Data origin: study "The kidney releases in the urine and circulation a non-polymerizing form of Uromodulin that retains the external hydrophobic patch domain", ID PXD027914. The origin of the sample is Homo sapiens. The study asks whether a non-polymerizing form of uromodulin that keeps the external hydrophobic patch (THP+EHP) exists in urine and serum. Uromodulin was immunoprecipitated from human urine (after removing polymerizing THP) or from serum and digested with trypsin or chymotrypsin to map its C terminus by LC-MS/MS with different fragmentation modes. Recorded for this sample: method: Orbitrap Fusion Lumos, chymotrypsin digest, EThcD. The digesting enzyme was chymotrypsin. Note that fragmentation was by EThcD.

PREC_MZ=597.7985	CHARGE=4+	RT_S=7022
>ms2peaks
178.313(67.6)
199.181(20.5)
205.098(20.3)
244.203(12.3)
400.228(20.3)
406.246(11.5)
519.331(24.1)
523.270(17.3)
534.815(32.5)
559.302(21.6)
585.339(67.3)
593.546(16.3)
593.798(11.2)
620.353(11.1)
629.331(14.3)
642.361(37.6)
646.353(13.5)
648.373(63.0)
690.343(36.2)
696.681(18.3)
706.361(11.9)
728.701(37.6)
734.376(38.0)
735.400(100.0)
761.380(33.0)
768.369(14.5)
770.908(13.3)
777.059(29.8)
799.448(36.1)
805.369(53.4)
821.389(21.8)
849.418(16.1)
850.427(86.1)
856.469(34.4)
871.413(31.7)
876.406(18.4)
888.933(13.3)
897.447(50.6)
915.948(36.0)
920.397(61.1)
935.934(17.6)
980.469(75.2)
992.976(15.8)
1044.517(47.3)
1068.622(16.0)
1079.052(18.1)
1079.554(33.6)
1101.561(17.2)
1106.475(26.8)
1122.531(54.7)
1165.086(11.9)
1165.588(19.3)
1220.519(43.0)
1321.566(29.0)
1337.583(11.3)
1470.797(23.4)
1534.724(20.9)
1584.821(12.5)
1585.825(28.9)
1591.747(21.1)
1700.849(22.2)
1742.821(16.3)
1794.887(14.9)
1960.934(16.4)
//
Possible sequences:
  KYPIEHGIITNWDDMEKIW, near certain
Calculated mass: 2387.1620 Da | Mass error: +1.2 ppm | Share of listed intensity explained: 64% | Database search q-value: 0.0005 | Neutral mass: 2387.165 Da | Order not fixed by the main ion series: Y2-P3, H6-I9
Peaks accounted for: y1+ = 205.098 | y5+ = 706.361 | y6+ = 821.389 | y10+ = 1337.583 | z4+ = 559.302 | z5+ = 690.343 | z6+ = 805.369 | z7+ = 920.397 | z8+ = 1106.475 | z9+ = 1220.519 | z10+ = 1321.566 | z14++ = 871.413 | z15++ = 935.934 | z18++ = 1122.531 | b13+++ = 523.270 | b18+++ = 728.701 | c3+ = 406.246 | c4+ = 519.331 | c5+ = 648.373 | c9+ = 1068.622 | c9++ = 534.815 | c10++ = 585.339 | c11++ = 642.361 | c12++ = 735.400 | c13+ = 1584.821 | c14++ = 850.427 | c15++ = 915.948 | c16++ = 980.469 | c17++ = 1044.517 | c17+++ = 696.681 | c18+++ = 734.376 | z14+H+ = 1742.821 | parent-NH3++++ = 593.546 | parent-NH3++++ M+1 = 593.798